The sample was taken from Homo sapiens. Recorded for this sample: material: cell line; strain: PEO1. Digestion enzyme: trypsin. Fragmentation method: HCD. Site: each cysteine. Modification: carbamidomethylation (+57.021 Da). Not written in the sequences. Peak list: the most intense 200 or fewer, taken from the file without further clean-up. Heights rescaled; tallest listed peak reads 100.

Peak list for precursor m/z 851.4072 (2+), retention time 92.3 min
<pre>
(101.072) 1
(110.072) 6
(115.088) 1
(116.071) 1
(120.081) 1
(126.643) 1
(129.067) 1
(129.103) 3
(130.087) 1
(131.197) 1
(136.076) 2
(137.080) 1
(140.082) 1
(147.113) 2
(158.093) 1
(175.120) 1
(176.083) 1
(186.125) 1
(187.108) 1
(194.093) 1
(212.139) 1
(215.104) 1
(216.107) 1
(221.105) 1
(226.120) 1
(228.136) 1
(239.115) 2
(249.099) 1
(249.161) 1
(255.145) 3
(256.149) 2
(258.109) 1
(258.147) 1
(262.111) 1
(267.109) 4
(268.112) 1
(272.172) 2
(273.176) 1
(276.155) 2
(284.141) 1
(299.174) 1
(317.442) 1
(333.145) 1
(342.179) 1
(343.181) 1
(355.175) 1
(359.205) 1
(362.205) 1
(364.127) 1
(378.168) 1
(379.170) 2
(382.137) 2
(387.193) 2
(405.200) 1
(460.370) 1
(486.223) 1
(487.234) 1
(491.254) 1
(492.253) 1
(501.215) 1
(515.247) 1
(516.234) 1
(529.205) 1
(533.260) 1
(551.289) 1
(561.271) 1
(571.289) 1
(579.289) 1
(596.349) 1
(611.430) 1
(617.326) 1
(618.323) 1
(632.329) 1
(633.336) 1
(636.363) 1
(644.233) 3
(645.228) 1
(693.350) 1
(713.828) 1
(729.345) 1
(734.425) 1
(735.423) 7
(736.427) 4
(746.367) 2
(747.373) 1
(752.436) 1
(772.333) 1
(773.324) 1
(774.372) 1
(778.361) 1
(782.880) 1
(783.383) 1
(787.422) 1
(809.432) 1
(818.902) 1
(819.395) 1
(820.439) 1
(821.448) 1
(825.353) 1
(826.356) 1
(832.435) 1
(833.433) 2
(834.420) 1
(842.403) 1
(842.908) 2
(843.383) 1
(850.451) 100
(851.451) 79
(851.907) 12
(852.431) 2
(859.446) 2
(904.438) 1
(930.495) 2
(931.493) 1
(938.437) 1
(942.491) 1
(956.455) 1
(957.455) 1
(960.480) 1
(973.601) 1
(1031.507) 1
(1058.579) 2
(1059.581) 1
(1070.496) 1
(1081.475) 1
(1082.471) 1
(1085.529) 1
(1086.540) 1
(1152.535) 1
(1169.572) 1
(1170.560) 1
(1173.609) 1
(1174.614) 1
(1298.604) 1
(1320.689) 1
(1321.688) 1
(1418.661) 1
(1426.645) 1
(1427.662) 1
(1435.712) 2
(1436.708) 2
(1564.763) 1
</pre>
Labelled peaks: 147.11 is y_1, 276.16 is y_2, 405.20 is y_3, 533.26 is y_4, 632.33 is y_5, 746.37 is y_6, 859.45 is y_7, 930.50 is y_8, 1058.58 is y_9, 1173.61 is y_10, 1320.69 is y_11, 1435.71 is y_12, 1564.76 is y_13, 782.88 is y_13(2+), 267.11 is b_2, 382.14 is b_3, 529.21 is b_4, 644.23 is b_5, 772.33 is b_6, 843.38 is b_7, 956.46 is b_8, 1070.50 is b_9, 1169.57 is b_10, 1426.65 is b_12, 713.83 is b_12(2+), 778.36 is b_13(2+), 129.10 is y_1-H2O, 130.09 is y_1-NH3, 258.15 is y_2-H2O, 387.19 is y_3-H2O, 515.25 is y_4-H2O, 516.23 is y_4-NH3, 729.35 is y_6-NH3, 1418.66 is y_12-NH3, 774.37 is y_13-NH3(2+), 249.10 is b_2-H2O, 364.13 is b_3-H2O, 825.35 is b_7-H2O, 938.44 is b_8-H2O, 1152.54 is b_10-NH3, 239.12 is a_2, 501.22 is a_4, 842.40 is precursor-H2O(2+), 842.91 is precursor-NH3(2+), 228.14 is int. IN, 258.11 is int. QE, 299.17 is int. AIN, 342.18 is int. NVQ, 486.22 is int. VQEE, 101.07 is Imm-Q, 110.07 is Imm-H, 120.08 is Imm-F, 268.11 is b_2 iso1, 343.18 is int. NVQ iso1, 633.34 is y_5 iso1, 747.37 is y_6 iso1, 783.38 is y_13(2+) iso1, 826.36 is b_7-H2O iso1, 931.49 is y_8 iso1, 957.46 is b_8 iso1, 1059.58 is y_9 iso1, 1174.61 is y_10 iso1, 1321.69 is y_11 iso1, 1436.71 is y_12 iso1
Proposed peptide: HEDFDKAINVQEEK (0.99)
Precursor mass error: -0.4 ppm | Explained intensity: 22% | Cleavages seen: 13 of 13 | Protein's organism: Homo sapiens | Order not shown by the fragments: none